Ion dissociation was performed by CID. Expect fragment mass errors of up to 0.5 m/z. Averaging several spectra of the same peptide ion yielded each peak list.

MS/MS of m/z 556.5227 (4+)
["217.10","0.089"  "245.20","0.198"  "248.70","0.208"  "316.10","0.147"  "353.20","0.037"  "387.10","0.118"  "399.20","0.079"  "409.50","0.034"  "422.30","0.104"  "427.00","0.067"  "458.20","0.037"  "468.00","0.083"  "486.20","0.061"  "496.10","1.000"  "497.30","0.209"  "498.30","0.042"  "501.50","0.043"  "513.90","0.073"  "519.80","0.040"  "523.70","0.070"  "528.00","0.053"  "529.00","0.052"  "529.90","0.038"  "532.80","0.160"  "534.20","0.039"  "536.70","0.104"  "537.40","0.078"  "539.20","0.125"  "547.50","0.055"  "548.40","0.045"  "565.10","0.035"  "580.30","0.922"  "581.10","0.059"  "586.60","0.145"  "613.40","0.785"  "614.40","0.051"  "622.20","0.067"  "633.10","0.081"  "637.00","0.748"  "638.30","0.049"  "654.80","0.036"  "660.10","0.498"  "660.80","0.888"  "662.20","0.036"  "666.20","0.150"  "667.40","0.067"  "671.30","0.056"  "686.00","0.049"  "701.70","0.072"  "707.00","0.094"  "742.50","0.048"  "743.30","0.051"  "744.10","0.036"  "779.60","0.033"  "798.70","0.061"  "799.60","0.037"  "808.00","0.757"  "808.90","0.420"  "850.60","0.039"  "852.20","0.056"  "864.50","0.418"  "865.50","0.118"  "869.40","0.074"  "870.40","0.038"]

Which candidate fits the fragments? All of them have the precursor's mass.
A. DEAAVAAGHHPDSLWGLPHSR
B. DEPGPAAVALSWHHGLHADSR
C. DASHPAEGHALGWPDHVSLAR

(A)
b and y ions matched in the spectrum: 33 for A, 11 for B and 3 for C.

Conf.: confident, 99%
Peak assignments: 496.10 -> y4 | 580.30 -> y16^3 | 613.40 -> y17^3 | 808.00 -> b16^2 | 637.00 -> y18^3 | 864.50 -> b17^2 | 497.30 -> y4+i | 248.70 -> y4^2 | 245.20 -> b2 or y2-NH3 | 532.80 -> y14^3 | 666.20 -> y6 | 316.10 -> b3 | 586.60 -> b12^2 | 539.20 -> b6-H2O or b16^3 | 387.10 -> b4 | 422.30 -> y11^3 | 217.10 -> a2 | 468.00 -> y12^3 or b5-H2O | 633.10 -> y11^2 | 399.20 -> y3 | 869.40 -> y16^2 | 486.20 -> b5